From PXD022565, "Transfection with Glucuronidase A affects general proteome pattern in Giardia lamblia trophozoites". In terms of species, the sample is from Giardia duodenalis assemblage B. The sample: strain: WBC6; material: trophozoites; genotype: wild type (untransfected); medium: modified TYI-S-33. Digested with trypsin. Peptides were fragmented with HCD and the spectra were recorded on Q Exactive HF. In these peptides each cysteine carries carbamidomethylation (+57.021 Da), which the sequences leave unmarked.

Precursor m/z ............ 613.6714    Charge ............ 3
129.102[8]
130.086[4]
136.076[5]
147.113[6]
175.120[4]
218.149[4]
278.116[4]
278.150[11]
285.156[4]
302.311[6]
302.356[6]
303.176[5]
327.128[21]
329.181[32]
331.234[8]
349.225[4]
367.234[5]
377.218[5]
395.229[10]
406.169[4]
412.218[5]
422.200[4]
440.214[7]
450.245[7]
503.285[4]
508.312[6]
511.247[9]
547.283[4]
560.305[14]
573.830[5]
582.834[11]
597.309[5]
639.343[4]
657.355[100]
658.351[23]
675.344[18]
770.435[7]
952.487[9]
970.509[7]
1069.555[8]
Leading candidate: VGINYQPPTVIPGGDLAK
Confidence: 99%
Modified residues: none
Formula: C84H135N21O25
Calculated monoisotopic mass: 1837.9938 Da
Precursor error: -0.8 ppm
Share of listed intensity explained: 79%
Bonds covered: 10 of 17
Source protein: Tubulin alpha chain (QR46_0176, A0A132P0L0)
Position in protein: 360-377
Measured neutral mass: 1837.992 Da
Stretches of unproven order: V1-Y5, P7-T9, G14-D15
Annotated peaks: 129.10 -> a2; 130.09 -> y1-NH3; 136.08 -> imm Y; 147.11 -> y1; 218.15 -> y2; 285.16 -> int. GIN; 327.13 -> int. PGGD; 329.18 -> y7++; 331.23 -> y3; 367.23 -> int. VIPG; 395.23 -> int. PPTV; 406.17 -> int. NYQ; 440.21 -> int. PGGDL; 503.29 -> y5; 508.31 -> int. PPTVI; 511.25 -> int. PGGDLA; 547.28 -> b5; 560.31 -> y6; 573.83 -> y12-H2O++; 582.83 -> y12++; 639.34 -> y7-H2O; 657.36 -> y7; 675.34 -> b6; 770.44 -> y8; 952.49 -> b9-H2O; 970.51 -> b9; 1069.56 -> b10